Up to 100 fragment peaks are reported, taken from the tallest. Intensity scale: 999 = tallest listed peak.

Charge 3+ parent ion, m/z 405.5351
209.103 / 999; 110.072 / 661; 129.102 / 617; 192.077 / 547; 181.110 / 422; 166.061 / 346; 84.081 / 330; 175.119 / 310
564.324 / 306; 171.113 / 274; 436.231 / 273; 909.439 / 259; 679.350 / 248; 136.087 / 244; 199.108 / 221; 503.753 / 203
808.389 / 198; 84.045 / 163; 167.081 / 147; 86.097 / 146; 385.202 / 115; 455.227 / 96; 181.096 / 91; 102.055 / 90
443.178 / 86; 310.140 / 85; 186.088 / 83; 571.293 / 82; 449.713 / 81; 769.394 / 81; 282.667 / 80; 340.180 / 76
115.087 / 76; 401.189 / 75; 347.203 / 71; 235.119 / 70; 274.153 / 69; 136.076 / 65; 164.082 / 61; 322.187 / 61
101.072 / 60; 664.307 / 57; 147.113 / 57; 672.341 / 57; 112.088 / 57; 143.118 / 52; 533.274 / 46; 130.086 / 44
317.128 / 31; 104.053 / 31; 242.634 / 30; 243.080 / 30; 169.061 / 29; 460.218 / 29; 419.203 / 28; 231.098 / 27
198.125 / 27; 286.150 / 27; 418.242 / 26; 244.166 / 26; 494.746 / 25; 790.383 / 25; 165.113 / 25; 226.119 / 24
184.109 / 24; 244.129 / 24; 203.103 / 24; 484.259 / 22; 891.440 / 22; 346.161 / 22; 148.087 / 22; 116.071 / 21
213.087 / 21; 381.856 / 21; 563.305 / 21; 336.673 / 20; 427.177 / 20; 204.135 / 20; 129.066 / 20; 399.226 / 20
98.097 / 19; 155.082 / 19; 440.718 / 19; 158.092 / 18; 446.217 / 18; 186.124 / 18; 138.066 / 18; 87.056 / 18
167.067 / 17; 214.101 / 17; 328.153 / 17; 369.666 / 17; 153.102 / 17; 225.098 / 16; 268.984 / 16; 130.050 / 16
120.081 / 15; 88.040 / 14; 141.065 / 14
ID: AHPTEDKNFR (confidence 0.99)
Molecular formula: C52H79N17O17
Calculated mass: 1213.5840 Da
Precursor error: -0.4 ppm
Intensity explained: 60%
Cleavages seen: 9 of 9
Neutral mass: 1213.583 Da
Ion assignments:
- y1, 175.119
- y2, 322.187
- y3, 436.231
- y4, 564.324
- y4++, 282.667
- y5, 679.350
- y5++, 340.180
- y6, 808.389
- y7, 909.439
- y7++, 455.227
- y8++, 503.753
- y9+++, 381.856
- b2, 209.103
- y1-NH3, 158.092
- y3-NH3, 419.203
- y4-NH3++, 274.153
- y6-H2O, 790.383
- y7-H2O, 891.440
- y7-H2O++, 446.217
- y8-H2O++, 494.746
- a2, 181.110
- int PT-CO, 171.113
- int PT-H2O, 181.096
- int PT, 199.108
- int TE-CO, 203.103
- int TE-H2O, 213.087
- int TE, 231.098
- int HP, 235.119
- int DK, 244.129
- int PTE-H2O, 310.140
- int PTE, 328.153
- int PTED, 443.178
- immonium E-H2O, 84.045
- immonium K-NH3, 84.081
- immonium N, 87.056
- immonium D, 88.040
- immonium E, 102.055
- immonium H, 110.072
- immonium R-NH3, 112.088
- immonium F, 120.081
Apparently also in the isolation window: QMGQPTSHATR [z=3] - b3 317.128, y3 347.203, y4 484.259, y5 571.293, y6 672.341, y7 769.394

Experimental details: In terms of species, the sample is from Myxococcus xanthus DK 1622. Experimental condition: strain: DK1622 derivative. Cleavage enzyme: trypsin. The instrument used was Q Exactive.